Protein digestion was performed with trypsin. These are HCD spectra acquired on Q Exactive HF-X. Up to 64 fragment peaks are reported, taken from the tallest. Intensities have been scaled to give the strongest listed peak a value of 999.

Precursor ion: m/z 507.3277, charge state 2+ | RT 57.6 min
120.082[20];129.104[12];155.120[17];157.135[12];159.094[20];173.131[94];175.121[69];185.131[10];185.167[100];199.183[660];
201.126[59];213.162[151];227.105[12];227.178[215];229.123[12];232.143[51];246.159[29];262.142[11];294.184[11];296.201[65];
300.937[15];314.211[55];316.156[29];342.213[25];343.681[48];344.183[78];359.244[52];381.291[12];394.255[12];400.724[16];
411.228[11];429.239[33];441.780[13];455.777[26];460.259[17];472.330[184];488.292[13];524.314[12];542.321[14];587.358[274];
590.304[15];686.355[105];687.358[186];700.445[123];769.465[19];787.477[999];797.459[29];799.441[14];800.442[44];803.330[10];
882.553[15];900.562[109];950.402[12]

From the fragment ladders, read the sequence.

The precursor's neutral mass is 1012.641 Da, given m/z 507.3277 and charge 2+.

y ladder from the C-terminus, baseline water + proton = 19.018:
y1 175.121: +156.103 = R
y2 246.159: +71.038 = A
y3 359.244: +113.085 = L/I
y4 472.330: +113.086 = L/I
y5 587.358: +115.028 = D
y6 700.445: +113.087 = L/I
y7 787.477: +87.032 = S
y8 900.562: +113.085 = L/I
From the last y ion up to MH+: 113.09 = L/I

From the N-terminus, the b series, with one proton (1.007) as its origin:
b2 227.178: +226.171 = a mass that would fit L/I + L/I
b3 314.211: +87.033 = S
b5 542.321: +228.110 = a gap consistent with D + L/I, or E + V, or M + P

Peptide matched to the spectrum: LLSIDILAR, computed mass 1012.628 Da. The masses do not tell L from I, so that choice is not read from the ladders.

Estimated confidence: confident, 99%
Ions assigned: 787.477 is y7+; 199.183 is a2+; 587.358 is y5+; 227.178 is b2+; 472.330 is y4+; 700.445 is y6+; 900.562 is y8+; 173.131 is int. LS-CO; 175.121 is y1+; 296.201 is b3-H2O+; 201.126 is int. LS; 314.211 is b3+; 359.244 is y3+; 429.239 is int. LSID; 316.156 is int. SID; 246.159 is y2+; 769.465 is y7-H2O+; 882.553 is y8-H2O+; 542.321 is b5+; 441.780 is y8-H2O++; 157.135 is int. LA-CO; 229.123 is int. ID; 524.314 is b5-H2O+; 294.184 is y5++; 185.131 is int. LA